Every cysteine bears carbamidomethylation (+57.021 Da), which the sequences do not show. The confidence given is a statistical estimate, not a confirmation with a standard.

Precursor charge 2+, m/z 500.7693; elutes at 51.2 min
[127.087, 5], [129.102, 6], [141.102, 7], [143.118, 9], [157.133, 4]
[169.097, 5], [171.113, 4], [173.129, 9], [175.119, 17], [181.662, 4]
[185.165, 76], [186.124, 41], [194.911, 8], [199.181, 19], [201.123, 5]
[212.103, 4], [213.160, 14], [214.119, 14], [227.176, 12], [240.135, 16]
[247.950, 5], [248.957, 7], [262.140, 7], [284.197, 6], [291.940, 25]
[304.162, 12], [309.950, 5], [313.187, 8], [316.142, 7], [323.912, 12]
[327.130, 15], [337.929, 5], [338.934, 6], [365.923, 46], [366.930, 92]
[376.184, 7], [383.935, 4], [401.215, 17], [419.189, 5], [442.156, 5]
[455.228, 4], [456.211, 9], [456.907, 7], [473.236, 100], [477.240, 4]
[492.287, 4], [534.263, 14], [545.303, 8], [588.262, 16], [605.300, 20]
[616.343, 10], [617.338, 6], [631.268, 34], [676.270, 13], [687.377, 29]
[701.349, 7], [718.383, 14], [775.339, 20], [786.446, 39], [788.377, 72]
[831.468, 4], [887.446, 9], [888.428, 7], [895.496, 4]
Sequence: LVSLDPNDK
Certainty: 0.99
PTMs: none; Elemental formula: C43H73N11O16; Calculated mass: 999.5237 Da; Cleavages seen: 7 of 8; Protein: Glutamate synthase [NADPH] large chain (gltB, P96218); Measured neutral mass: 999.524 Da; Residues the ladder does not order: D8-K9
Peak identities:
y_1-H2O	129.102
a_2	185.165
b_2	213.160
y_2	262.140
DPN internal	327.130
y_3	376.184
DPND internal	442.156
y_4-H2O	455.228
y_4-NH3	456.211
y_4	473.236
y_5	588.262
y_6	701.349
y_7	788.377
y_8	887.446
Another precursor seems to contribute: GIILAGGSGTR [z=2] - b_2 171.113, y_1 175.119, b_3 284.197, y_5 477.240, y_6 534.263, y_7 605.300, y_8 718.383, y_9 831.468

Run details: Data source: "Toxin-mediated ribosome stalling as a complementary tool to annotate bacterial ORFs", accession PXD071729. Organism(s): Mycobacterium tuberculosis H37Rv. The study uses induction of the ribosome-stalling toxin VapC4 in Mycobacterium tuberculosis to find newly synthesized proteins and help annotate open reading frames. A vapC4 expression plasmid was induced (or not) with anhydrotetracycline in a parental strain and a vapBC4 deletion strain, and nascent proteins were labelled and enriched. Digested with trypsin. These spectra were measured on Orbitrap Eclipse.